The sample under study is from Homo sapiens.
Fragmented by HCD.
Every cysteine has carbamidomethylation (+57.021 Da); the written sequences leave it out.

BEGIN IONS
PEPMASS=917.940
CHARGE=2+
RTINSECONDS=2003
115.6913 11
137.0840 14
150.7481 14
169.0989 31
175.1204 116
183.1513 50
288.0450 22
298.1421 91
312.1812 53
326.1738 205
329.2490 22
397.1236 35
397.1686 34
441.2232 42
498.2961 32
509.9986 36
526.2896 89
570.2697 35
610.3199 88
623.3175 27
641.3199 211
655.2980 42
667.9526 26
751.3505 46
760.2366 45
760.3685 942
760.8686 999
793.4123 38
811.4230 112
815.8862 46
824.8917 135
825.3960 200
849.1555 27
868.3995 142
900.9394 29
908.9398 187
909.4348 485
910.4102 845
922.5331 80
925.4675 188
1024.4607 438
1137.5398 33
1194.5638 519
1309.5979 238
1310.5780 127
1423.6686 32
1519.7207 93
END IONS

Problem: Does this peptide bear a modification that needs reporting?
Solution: No, none.

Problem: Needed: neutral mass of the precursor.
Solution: Take the m/z, subtract 1.00728, multiply what remains by 2, and you get 1833.865 Da.

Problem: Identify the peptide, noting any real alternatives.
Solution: VSEPIDGLNPNEEEHR
Confidence: firm, 99%
Other possibilities: -

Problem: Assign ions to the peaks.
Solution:
760.8686  y13(2+) isotope
760.3685  y13(2+)
910.4102  y7
1194.5638  y10
909.4348  precursor-NH3(2+)
1024.4607  y8
1309.5979  y11
641.3199  b6
326.1738  int. PID
825.3960  y14(2+) isotope
925.4675  b9
908.9398  precursor-H2O(2+)
868.3995  y15(2+)
824.8917  y14(2+)
175.1204  y1
811.4230  b8
1519.7207  y13
298.1421  b3-H2O
526.2896  b5
312.1812  y2
815.8862  y14-H2O(2+)
751.3505  y13-H2O(2+)
441.2232  y3
655.2980  y11(2+)
793.4123  b8-H2O
570.2697  y4
1137.5398  y9
498.2961  a5
169.0989  b2-H2O
623.3175  b6-H2O

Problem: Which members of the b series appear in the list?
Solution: b5, b6, b8 and b9.